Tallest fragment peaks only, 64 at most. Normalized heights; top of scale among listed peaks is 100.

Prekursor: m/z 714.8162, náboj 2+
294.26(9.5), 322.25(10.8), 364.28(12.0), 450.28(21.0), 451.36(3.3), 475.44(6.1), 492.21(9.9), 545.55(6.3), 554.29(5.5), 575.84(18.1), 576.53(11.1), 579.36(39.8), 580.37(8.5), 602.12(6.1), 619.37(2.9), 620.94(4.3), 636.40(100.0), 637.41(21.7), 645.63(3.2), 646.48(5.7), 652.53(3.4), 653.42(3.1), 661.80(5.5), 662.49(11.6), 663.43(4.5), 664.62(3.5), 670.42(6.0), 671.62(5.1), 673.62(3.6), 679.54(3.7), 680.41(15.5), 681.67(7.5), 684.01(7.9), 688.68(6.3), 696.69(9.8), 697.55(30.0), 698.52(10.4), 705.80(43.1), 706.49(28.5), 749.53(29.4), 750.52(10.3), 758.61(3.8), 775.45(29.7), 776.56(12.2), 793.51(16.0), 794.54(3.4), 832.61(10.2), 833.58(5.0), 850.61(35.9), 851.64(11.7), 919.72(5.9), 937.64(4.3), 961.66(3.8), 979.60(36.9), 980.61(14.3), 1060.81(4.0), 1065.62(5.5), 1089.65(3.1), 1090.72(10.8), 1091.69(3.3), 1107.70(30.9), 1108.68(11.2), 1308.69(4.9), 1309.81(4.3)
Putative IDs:
#1 C(+71.04)FQETIGSQC(+57.02)GK	0.75
Ions assigned:
  364.28 y(3)
  492.21 y(4)
  636.40 y(6)
  749.53 y(7)
  850.61 y(8)
  979.60 y(9)
  1107.70 y(10)
  554.29 y(10)++
  322.25 b(2)
  450.28 b(3)
  680.41 b(5)
  793.51 b(6)
  937.64 b(8)
  1065.62 b(9)
  619.37 y(6)-NH3
  961.66 y(9)-H2O
  1089.65 y(10)-H2O
  662.49 b(5)-H2O
  775.45 b(6)-H2O
  294.26 a(2)
  652.53 a(5)
  579.36 y(5) or b(4)
  832.61 y(8)-H2O or b(7)-H2O
  705.80 prec-H2O++
  451.36 b(3) isotope
  637.41 y(6) isotope
  750.52 y(7) isotope
  776.56 b(6)-H2O isotope
  794.54 b(6) isotope
  851.64 y(8) isotope
  980.61 y(9) isotope
  1108.68 y(10) isotope

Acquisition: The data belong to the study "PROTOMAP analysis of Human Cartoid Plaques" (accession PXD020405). Species sampled: Homo sapiens. Experimental condition: material: carotid atherosclerotic plaque tissue; clinical group: carotid atherosclerosis; method: SDS-PAGE in-gel tryptic digest, label-free LC-MS/MS; fraction: gel band 2. Protein cleavage by trypsin. The fragmentation method was CID. Fragment m/z values are accurate only to about 0.5.